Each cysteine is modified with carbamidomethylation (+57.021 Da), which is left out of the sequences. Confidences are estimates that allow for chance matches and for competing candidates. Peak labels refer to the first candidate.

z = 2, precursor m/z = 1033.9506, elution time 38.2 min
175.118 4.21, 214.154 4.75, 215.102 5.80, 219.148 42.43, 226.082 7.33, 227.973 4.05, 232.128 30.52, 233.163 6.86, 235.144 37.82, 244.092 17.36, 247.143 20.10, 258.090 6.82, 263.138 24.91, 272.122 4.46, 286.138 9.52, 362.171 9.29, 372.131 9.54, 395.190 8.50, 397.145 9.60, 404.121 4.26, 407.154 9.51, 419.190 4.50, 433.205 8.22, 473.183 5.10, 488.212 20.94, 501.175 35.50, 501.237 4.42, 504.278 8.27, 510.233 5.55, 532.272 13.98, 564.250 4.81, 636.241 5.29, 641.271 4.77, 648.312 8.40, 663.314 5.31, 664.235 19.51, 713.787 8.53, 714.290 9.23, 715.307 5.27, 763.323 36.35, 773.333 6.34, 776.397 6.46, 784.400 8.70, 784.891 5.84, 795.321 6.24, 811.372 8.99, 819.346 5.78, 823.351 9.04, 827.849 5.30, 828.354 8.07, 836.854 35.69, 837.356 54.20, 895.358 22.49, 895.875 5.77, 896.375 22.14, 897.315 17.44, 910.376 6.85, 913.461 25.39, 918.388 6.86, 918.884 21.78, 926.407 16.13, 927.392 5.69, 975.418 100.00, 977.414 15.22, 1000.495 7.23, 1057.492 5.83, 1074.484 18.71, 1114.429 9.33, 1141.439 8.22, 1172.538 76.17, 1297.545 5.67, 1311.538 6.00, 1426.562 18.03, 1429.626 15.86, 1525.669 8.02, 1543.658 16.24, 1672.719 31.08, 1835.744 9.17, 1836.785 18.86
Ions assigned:
ion	m/z
y2	232.128
y3	395.190
y7	895.358
b2	247.143
b3	362.171
b4	419.190
b5	532.272
b6	663.314
b7	776.397
b8	913.461
b9	1000.495
b11	1172.538
b13	1429.626
b13 2+	715.307
b14	1543.658
b15	1672.719
b15 2+	836.854
b16	1835.744
b16 2+	918.388
y2-NH3	215.102
b14-H2O	1525.669
b14-H2O 2+	763.323
b15-H2O 2+	827.849
a2	219.148
a5	504.278
VDG internal	272.122
DGL internal	286.138
PCN internal	372.131
HSGD internal	397.145
CNE internal	404.121
NEY internal	407.154
PCNE internal	501.175
PCNEY internal	664.235
b15-H2O 2+ M+1	828.354
b15 2+ M+1	837.356
Putative IDs:
1) FVDGLMIHSGDPCNEYVN (prob. 99%)
Monoisotopic mass: 2065.8874 Da
Matched intensity: 53%
Species: Nezara viridula
Stretches of unproven order: F1-V2, G10-D11, P12-C13, V17-N18

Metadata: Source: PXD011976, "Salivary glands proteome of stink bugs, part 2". The sample was prepared from Nezara viridula. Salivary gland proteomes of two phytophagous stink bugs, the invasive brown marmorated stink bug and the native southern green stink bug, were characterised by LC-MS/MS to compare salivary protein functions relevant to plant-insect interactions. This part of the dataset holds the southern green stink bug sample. The sample: material: salivary glands; sex and stage: mature female; extract: soluble protein extract, trypsin digest. Peptides were produced with trypsin as the protease. These spectra were measured on Q Exactive Plus.